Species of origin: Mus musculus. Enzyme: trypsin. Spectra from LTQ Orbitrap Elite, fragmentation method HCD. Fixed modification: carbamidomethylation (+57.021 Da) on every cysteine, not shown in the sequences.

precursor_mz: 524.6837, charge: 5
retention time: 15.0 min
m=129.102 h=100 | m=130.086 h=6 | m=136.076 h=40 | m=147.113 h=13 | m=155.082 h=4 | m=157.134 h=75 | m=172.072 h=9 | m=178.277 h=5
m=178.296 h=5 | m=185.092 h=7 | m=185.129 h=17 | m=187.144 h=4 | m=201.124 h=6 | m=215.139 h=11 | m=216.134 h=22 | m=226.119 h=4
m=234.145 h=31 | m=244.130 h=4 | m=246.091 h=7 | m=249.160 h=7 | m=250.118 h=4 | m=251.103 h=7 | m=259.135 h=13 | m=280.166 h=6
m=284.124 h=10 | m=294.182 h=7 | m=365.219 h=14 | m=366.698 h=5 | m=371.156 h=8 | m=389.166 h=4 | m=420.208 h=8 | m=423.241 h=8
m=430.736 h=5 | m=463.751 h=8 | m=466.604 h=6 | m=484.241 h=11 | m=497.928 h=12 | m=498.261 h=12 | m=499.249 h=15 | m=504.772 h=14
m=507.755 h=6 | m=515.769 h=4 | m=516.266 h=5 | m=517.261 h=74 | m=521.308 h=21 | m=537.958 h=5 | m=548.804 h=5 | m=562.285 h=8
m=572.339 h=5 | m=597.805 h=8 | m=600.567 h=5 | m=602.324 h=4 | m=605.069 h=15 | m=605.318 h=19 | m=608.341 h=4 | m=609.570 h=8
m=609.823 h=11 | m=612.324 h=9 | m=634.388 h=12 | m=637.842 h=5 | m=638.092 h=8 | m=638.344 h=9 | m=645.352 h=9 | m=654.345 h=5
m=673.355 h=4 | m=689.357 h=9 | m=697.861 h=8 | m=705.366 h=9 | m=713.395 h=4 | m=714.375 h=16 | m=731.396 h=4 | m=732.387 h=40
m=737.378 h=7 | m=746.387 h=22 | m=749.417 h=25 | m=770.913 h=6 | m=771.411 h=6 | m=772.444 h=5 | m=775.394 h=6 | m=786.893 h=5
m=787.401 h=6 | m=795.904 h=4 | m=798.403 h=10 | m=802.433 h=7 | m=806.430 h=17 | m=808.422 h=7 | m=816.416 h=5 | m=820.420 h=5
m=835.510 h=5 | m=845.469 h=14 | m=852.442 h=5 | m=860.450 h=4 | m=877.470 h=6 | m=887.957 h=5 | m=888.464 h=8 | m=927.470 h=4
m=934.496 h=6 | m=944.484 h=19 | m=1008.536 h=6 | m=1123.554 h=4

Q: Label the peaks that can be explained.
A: 147.11 y1 | 234.15 y2 | 420.21 y4 | 517.26 y5 | 259.14 y5++ | 645.35 y6 | 732.39 y7 | 366.70 y7++ | 845.47 y8 | 423.24 y8++ | 1008.54 y9 | 504.77 y9++ | 1123.55 y10 | 562.29 y10++ | 597.81 y11++ | 654.35 y12++ | 697.86 y13++ | 746.39 y14++ | 497.93 y14+++ | 185.13 b2 | 713.40 b13++ | 806.43 b15++ | 537.96 b15+++ | 887.96 b16++ | 129.10 y1-H2O | 130.09 y1-NH3 | 216.13 y2-H2O | 499.25 y5-H2O | 714.38 y7-H2O | 737.38 y14-H2O++ | 157.13 a2 | 155.08 int. PG | 185.09 int. PS | 201.12 int. SL | 244.13 int. DK | 284.12 int. PGE | 371.16 int. PGES | 484.24 int. PSLAD | 136.08 imm Y | 498.26 y14+++ M+1 | 888.46 b16++ M+1

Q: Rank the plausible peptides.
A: ALEDKKESVKPSLADYLSKPGESK [99%]

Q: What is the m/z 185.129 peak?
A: mz=185.129; ion=b2; description=the first 2 residues (AL), charge 1+